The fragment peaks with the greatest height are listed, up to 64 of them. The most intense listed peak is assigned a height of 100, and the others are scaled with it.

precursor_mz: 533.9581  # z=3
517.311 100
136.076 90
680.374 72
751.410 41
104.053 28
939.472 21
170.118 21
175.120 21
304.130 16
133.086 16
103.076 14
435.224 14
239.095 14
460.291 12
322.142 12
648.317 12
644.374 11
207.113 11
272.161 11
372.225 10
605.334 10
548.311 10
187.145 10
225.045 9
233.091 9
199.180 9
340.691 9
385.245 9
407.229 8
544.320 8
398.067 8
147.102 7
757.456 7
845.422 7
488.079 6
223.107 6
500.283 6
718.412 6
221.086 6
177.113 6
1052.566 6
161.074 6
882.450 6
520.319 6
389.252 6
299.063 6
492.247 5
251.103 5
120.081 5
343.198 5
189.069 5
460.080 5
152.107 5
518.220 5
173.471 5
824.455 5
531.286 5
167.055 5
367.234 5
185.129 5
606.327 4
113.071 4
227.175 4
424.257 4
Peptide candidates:
- YSALIIGMAYGAK[+86.0368]R	90%
Molecular formula: C73H118N18O20S; Explained intensity: 69%; Backbone bonds with an ion: 12 of 13; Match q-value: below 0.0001; Neutral mass: 1598.852 Da
Matched peaks:
ion	m/z
imm(M)	104.053
imm(Y)	136.076
internal GM-CO	161.074
y1	175.120
internal AL	185.129
internal GM	189.069
internal LI-CO	199.180
a2	223.107
internal LI	227.175
b2-H2O	233.091
b2	251.103
internal SAL	272.161
b3-H2O	304.130
b3	322.142
y5++	340.691
internal GAK[+86.0368]	343.198
y2-NH3	372.225
internal SALI	385.245
y2	389.252
a4	407.229
b4	435.224
y3	460.291
y4-NH3	500.283
y4	517.311
b5	548.311
y5	680.374
b7	718.412
y6	751.410
y7	882.450
y8	939.472
y9	1052.566

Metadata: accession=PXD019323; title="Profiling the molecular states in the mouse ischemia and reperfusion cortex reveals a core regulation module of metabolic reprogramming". The biological material was derived from Mus musculus. The proteins had been digested by trypsin. Run on Q Exactive Plus, fragmented with HCD.